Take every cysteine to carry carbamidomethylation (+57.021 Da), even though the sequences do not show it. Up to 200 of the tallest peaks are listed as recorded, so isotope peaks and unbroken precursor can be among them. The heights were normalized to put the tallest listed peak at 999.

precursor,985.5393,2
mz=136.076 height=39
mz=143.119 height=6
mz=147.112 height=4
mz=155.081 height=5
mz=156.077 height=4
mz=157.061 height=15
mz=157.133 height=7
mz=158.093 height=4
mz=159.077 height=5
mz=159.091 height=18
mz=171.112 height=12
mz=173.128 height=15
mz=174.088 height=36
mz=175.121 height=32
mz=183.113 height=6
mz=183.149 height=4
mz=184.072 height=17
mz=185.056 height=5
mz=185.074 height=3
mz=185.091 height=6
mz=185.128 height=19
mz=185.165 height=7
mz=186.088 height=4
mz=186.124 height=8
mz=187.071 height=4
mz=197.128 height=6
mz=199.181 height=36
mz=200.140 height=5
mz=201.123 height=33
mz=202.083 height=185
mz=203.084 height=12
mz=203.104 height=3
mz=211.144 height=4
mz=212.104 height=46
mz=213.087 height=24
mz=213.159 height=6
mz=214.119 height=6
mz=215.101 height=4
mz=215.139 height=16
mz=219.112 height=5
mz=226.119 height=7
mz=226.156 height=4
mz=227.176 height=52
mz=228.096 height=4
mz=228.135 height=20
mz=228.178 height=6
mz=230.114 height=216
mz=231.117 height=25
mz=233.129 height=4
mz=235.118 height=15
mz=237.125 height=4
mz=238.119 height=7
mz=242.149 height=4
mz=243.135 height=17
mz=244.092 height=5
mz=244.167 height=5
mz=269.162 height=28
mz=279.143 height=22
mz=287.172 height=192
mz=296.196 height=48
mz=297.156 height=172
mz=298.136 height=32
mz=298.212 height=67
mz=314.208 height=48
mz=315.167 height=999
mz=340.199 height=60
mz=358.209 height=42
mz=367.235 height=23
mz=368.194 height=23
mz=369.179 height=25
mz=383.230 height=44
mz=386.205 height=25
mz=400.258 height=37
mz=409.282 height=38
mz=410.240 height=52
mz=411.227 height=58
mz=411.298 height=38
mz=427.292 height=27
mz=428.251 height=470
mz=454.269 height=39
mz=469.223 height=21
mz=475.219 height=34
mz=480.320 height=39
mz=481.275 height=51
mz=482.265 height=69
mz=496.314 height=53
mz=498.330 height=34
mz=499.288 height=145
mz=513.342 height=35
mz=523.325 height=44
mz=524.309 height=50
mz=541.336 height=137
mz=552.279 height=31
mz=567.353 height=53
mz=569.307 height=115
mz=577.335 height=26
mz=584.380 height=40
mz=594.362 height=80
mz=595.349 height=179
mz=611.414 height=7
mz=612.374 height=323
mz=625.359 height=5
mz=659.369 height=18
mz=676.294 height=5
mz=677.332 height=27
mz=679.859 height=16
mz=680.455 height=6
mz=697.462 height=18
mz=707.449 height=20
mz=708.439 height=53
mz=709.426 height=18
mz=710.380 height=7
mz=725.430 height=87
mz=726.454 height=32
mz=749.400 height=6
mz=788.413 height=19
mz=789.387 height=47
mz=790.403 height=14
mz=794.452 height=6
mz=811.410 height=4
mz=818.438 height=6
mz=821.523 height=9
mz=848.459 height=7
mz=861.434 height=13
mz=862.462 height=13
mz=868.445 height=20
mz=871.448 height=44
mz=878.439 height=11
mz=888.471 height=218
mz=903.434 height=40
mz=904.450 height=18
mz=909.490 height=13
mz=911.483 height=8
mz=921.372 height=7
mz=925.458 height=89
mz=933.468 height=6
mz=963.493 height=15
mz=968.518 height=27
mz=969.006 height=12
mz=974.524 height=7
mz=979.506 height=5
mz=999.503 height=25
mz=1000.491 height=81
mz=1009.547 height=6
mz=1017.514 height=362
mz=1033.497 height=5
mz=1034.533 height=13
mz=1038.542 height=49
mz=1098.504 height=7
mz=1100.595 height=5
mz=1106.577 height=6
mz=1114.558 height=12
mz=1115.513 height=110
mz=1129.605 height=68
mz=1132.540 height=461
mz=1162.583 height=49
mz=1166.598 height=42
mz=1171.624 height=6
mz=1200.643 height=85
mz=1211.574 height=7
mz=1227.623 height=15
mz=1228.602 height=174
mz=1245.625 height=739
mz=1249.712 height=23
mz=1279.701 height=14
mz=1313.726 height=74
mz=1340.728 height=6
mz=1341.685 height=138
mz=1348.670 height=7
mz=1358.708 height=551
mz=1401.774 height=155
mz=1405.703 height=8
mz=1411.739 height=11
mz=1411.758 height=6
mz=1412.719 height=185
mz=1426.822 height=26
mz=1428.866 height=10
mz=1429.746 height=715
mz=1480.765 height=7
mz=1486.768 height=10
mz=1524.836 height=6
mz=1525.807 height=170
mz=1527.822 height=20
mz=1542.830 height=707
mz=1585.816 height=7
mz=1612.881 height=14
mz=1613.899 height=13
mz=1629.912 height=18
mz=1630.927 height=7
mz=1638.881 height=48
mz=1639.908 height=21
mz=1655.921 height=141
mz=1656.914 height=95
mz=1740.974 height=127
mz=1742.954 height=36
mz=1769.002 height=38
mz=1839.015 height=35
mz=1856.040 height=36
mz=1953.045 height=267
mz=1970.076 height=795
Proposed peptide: NSLILAILDEYRPNKPN
Reliability: firm
PTMs: none; Mass error: +0.4 ppm; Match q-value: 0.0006; Protein: Biotin carboxylase (SMACR_09567, A0A8S8ZG96); Observed mass: 1969.064 Da
Annotated peaks: 230.114 (y2), 358.209 (y3), 569.307 (y5), 888.471 (y7), 1017.514 (y8), 1132.540 (y9), 1245.625 (y10), 1358.708 (y11), 679.859 (y11²⁺), 1429.746 (y12), 1542.830 (y13), 1655.921 (y14), 1769.002 (y15), 1856.040 (y16), 202.083 (b2), 315.167 (b3), 428.251 (b4), 541.336 (b5), 612.374 (b6), 1401.774 (b12), 1612.881 (b14), 1740.974 (b15), 212.104 (y2-H2O), 213.087 (y2-NH3), 340.199 (y3-H2O), 552.279 (y5-NH3), 871.448 (y7-NH3), 999.503 (y8-H2O), 1000.491 (y8-NH3), 1115.513 (y9-NH3), 1227.623 (y10-H2O), 1228.602 (y10-NH3), 1341.685 (y11-NH3), 1411.739 (y12-H2O), 1412.719 (y12-NH3), 1525.807 (y13-NH3), 1638.881 (y14-NH3), 1839.015 (y16-NH3), 184.072 (b2-H2O), 185.056 (b2-NH3), 297.156 (b3-H2O), 410.240 (b4-H2O), 411.227 (b4-NH3), 523.325 (b5-H2O), 524.309 (b5-NH3), 594.362 (b6-H2O), 595.349 (b6-NH3), 707.449 (b7-H2O), 821.523 (b8-NH3), 174.088 (a2), 287.172 (a3), 400.258 (a4), 513.342 (a5), 584.380 (a6), 1970.076 (precursor), 157.133 (int. LA-CO), 173.128 (int. SL-CO), 183.113 (int. SL-H2O), 185.128 (int. LA), 199.181 (int. LI-CO), 201.123 (int. SL), 226.156 (int. KP), 227.176 (int. LI), 296.196 (int. SLI-H2O), 298.212 (int. ILA), 314.208 (int. SLI), 411.298 (int. LILA), 427.292 (int. SLIL), 136.076 (Imm-Y), 185.074 (b2-H2O iso1), 203.084 (b2 iso1), 228.178 (int. LI iso1), 231.117 (y2 iso1), 1656.914 (y14 iso1)

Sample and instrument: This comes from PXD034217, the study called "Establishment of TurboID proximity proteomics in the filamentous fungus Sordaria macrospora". Biological source: Sordaria macrospora. Proteins were digested with trypsin. Run on Q Exactive HF. Peaks come from MaxQuant's processed lists, in which most multiply charged fragments are given as 1+.